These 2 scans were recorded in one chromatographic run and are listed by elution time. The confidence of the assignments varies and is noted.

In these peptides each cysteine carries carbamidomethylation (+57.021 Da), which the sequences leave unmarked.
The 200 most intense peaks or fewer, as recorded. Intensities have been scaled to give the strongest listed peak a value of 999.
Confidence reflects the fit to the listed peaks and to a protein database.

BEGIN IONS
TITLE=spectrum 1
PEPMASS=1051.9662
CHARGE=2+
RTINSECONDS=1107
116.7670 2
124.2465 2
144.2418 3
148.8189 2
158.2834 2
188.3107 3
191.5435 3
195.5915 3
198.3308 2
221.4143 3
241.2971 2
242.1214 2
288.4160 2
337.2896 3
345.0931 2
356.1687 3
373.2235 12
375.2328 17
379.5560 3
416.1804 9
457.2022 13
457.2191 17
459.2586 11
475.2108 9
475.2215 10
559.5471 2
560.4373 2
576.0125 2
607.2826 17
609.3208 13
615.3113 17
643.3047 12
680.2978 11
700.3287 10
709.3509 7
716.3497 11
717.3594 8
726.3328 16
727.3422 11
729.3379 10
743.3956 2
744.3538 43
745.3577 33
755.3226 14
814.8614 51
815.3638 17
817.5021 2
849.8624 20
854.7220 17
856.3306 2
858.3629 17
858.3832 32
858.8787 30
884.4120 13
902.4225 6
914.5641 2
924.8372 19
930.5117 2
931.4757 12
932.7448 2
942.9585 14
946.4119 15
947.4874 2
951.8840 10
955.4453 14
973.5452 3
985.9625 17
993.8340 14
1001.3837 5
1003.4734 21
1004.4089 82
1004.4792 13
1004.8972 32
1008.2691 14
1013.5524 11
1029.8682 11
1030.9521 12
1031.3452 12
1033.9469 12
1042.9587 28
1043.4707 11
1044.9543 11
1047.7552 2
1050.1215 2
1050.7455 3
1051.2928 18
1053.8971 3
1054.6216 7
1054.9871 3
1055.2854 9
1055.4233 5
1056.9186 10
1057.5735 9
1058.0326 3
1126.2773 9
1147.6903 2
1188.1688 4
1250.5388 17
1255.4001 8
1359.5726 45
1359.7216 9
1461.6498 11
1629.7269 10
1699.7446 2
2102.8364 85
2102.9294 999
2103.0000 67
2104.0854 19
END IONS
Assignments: 373.22: y3, 457.20: b5-H2O, 475.22: b5, 615.31: a7, 643.30: b7, 680.30: y13^2, 726.33: b8-H2O, 727.34: b8-H2O isotope, 744.35: b8, 745.36: b8 isotope, 814.86: y16^2, 815.36: y16^2 isotope, 849.86: y17-NH3^2, 858.38: y17^2, 858.88: y17^2 isotope, 1042.96: precursor-H2O^2, 1359.57: y13, 2102.93: precursor
Possible peptides: {"SNVSSPATPTASSSSSTT(ph)PTR": "20%", "SNVSSPATPTAS(ph)SSSSTTPTR": "10%", "SNVSSPATPTASS(ph)SSSTTPTR": "10%", "SNVSSPATPTASSSSS(ph)TTPTR": "10%"}

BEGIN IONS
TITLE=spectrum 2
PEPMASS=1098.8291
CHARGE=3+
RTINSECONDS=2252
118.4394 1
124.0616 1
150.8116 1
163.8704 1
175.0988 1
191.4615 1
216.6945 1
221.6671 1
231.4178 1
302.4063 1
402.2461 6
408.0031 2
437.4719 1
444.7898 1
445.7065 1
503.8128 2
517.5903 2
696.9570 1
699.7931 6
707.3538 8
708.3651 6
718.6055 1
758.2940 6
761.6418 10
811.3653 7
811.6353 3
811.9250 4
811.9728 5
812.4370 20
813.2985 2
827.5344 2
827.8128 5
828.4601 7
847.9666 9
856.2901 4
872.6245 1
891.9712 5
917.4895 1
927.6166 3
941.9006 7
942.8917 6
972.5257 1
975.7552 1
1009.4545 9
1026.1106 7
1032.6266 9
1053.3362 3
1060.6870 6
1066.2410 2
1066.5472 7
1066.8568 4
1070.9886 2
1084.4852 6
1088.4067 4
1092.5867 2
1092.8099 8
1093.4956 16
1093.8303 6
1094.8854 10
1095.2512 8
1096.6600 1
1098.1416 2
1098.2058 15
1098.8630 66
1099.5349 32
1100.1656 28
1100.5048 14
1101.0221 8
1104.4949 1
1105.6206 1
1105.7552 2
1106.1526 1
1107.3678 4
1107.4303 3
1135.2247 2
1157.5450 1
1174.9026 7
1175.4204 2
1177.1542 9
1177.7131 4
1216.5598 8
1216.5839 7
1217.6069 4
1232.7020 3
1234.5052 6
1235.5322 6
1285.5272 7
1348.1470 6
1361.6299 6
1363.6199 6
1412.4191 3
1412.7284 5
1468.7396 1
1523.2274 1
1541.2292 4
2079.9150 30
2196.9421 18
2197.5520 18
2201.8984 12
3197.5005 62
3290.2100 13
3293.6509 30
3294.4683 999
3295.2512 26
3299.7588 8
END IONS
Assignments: 402.25: y3, 445.71: y7-H2O^2, 941.90: b19-NH3^2, 1092.81: precursor-H2O^3, 1234.51: b12, 1235.53: b25-H3PO4^2, 1348.15: y26-H3PO4^2, 1361.63: y25^2, 3294.47: precursor
Possible peptides: {"VDGETASDSESRAESAPLPVSADDT(ph)PEVLNR": "25%", "VDGETASDSESRAESAPLPVS(ph)ADDTPEVLNR": "10%", "VDGETAS(ph)DSESRAESAPLPVSADDTPEVLNR": "5%", "VDGETASDSESRAES(ph)APLPVSADDTPEVLNR": "5%"}

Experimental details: The sample under study is from Homo sapiens. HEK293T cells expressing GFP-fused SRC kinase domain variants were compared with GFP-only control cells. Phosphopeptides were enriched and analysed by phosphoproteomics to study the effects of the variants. The enzyme used for digestion was trypsin.